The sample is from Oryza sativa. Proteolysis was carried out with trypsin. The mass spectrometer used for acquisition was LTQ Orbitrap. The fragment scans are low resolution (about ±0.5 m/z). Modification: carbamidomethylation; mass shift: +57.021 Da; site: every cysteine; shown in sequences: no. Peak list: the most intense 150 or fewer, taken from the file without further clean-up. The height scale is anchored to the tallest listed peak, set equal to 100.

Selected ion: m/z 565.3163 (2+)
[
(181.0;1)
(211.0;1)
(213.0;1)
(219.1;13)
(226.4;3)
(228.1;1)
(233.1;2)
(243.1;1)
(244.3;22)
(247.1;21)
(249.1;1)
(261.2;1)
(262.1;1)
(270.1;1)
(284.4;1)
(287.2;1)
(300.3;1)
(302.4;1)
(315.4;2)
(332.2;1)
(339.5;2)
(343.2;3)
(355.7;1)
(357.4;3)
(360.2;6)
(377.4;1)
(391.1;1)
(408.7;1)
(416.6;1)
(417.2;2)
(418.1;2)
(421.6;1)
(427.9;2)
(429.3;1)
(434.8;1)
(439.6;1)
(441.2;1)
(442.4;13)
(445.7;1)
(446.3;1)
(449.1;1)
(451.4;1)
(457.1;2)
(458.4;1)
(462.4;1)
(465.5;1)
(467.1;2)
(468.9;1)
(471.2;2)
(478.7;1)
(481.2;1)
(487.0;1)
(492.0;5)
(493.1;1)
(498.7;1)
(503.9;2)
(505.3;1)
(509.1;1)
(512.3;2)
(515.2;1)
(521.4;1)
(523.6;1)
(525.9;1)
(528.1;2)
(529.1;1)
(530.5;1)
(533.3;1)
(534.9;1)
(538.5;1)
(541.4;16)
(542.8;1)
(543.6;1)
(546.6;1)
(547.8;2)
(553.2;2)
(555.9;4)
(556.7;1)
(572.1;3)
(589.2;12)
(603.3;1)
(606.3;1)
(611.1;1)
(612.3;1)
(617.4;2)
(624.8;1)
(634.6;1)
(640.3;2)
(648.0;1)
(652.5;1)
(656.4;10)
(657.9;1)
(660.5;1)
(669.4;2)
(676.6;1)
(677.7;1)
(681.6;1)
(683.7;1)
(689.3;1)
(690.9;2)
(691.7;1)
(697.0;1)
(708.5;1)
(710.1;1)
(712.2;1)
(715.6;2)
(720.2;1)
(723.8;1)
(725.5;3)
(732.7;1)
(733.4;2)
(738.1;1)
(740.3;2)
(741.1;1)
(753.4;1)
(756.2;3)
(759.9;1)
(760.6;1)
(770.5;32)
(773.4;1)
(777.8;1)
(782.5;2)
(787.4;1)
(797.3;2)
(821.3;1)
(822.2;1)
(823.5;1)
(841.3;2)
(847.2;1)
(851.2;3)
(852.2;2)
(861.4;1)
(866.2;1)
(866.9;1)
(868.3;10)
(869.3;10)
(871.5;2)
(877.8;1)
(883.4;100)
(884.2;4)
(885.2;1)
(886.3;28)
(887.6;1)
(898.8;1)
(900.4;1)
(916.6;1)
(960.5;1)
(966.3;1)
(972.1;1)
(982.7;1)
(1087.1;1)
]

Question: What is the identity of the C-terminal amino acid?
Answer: K, lysine.

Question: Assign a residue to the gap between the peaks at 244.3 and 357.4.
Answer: Spacing 113.1 -> leucine or isoleucine (L/I), residue mass 113.1.

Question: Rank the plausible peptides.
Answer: FVLNDPSLPK
Posterior probability: 99%

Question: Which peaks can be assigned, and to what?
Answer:
m/z 883.4: y8
m/z 770.5: y7
m/z 886.3: b8
m/z 244.3: y2
m/z 247.1: b2
m/z 541.4: y5
m/z 219.1: a2
m/z 442.4: y8^2+
m/z 589.2: b5
m/z 656.4: y6
m/z 869.3: b8-NH3
m/z 868.3: b8-H2O
m/z 360.2: b3
m/z 492.0: y9^2+
m/z 357.4: y3
m/z 669.4: b6-NH3
m/z 457.1: b4-NH3

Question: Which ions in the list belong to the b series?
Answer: b2, b3, b5 and b8.

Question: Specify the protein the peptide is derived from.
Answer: ADP,ATP carrier protein (Q2TJ67), residues 343 to 352 (not unique: other genes encoding it, 3).